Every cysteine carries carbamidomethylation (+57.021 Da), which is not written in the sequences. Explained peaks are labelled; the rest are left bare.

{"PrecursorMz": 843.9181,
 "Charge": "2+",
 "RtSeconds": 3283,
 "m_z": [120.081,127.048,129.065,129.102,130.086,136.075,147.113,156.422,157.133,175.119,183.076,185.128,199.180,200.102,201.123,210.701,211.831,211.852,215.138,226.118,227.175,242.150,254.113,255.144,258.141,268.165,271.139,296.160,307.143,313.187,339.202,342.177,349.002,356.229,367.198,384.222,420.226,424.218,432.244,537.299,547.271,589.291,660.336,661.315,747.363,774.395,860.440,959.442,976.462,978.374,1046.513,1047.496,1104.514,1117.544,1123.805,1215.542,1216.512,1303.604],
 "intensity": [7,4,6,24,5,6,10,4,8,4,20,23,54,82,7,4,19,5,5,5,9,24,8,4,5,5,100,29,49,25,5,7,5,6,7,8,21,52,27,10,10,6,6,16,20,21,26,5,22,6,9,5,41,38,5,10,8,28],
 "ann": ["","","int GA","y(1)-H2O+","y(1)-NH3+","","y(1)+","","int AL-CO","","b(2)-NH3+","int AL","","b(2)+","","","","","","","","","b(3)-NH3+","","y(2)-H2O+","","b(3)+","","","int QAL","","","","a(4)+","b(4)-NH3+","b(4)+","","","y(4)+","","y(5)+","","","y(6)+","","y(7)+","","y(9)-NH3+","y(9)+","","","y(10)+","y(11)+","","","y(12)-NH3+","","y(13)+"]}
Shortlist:
1) AQALAQGASDLNDGVEK | 99%
Modifications: none; Chemical formula: C69H115N21O28; Calculated monoisotopic mass: 1685.8220 Da; Precursor error: -0.2 ppm; Share of listed intensity explained: 53%; Bonds covered: 11 of 16; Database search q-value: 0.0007; Precursor neutral mass: 1685.822 Da

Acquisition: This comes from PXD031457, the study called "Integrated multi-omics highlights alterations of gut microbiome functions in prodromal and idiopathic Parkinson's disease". The sample: organism: human gut metagenome; material: feces. Peptides were produced with trypsin as the protease. Mass spectrometer used: Q Exactive HF.